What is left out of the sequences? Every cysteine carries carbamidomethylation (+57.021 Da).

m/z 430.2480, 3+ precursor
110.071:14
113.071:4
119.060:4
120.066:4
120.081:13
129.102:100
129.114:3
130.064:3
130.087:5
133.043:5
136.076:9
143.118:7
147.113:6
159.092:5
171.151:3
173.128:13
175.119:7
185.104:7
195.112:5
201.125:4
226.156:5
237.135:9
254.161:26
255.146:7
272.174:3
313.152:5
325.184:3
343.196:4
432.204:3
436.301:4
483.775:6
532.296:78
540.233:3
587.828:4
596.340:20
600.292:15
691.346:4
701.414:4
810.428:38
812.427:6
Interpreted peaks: y1 +R = 175.12, y2 +P = 272.17, y3 +C = 432.20, y5 +PA = 600.29, y7 +PL = 810.43, y8(2+) +R = 483.78, y9(2+) +P = 532.30, y10(2+) +K = 596.34, b2 +PK = 226.16, y2-H2O = 254.16, y2-NH3 = 255.15, y10-NH3(2+) = 587.83, R immonium = 129.11, C(cam) immonium = 133.04
Plausible peptides: {"PKPRPLPACPR": "99%"}
Molecular formula: C57H97N19O13S
Theoretical neutral mass: 1287.7234 Da
Precursor mass error: -0.9 ppm
Explained intensity: 47%
Bond coverage: 8 of 10
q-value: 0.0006
Protein match: Membrane-bound transcription factor site-1 protease (MBTPS1, Q14703)
Species: Homo sapiens
Neutral mass: 1287.722 Da
Termini: one end was not made by the enzyme

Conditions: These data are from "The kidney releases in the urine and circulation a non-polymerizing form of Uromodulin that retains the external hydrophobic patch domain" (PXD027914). The sample was prepared from Homo sapiens. Sample details: material: urine; method: Orbitrap Exploris 480, FAIMS 3 compensation voltages, 180 min gradient. Peptides were generated by digestion with trypsin. Fragmentation by HCD.